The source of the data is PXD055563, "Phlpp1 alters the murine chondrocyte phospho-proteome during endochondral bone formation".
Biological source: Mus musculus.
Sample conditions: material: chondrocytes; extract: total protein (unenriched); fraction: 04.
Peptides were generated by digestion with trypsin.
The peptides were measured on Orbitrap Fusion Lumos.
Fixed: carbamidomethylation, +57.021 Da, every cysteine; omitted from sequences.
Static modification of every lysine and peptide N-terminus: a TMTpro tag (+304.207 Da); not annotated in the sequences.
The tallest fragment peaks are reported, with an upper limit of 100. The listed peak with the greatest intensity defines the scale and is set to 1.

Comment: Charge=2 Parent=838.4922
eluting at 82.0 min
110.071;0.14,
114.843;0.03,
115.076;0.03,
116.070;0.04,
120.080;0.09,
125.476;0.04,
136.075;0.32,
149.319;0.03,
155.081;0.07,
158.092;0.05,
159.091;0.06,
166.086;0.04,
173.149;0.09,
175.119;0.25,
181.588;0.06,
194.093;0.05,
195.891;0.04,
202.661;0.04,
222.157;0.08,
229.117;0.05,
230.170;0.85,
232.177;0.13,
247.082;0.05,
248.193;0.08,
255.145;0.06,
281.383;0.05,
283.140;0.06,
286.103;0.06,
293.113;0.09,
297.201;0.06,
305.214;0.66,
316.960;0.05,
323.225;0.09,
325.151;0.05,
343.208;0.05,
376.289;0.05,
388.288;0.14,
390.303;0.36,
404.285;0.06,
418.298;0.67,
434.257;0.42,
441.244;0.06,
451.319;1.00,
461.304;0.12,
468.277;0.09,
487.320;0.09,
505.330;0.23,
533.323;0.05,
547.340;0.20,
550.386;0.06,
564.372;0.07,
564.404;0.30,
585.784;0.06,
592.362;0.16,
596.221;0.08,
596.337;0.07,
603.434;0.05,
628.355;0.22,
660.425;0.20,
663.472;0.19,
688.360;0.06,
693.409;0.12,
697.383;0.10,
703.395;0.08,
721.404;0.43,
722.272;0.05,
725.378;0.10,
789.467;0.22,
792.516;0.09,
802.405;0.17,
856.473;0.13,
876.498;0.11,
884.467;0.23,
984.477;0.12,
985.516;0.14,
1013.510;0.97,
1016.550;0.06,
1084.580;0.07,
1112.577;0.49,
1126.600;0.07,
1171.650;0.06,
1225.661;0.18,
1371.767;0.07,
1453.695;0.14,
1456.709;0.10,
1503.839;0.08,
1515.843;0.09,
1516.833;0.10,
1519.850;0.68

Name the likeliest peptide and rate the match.
LSSEYEVIK
Chance of being right: 99%

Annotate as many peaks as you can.
| m/z | ion |
|---|---|
| 136.075 | imm. Y |
| 229.117 | int EV |
| 293.113 | int EY |
| 305.214 | intact tag |
| 390.303 | a1 |
| 418.298 | b1 |
| 451.319 | y1 |
| 487.320 | b2-H2O |
| 505.330 | b2 |
| 564.372 | a3 |
| 564.404 | y2 |
| 592.362 | b3 |
| 663.472 | y3 |
| 693.409 | a4 |
| 703.395 | b4-H2O |
| 721.404 | b4 |
| 792.516 | y4 |
| 856.473 | a5 |
| 884.467 | b5 |
| 985.516 | a6 |
| 1013.510 | b6 |
| 1084.580 | a7 |
| 1112.577 | b7 |
| 1171.650 | y7 |
| 1225.661 | b8 |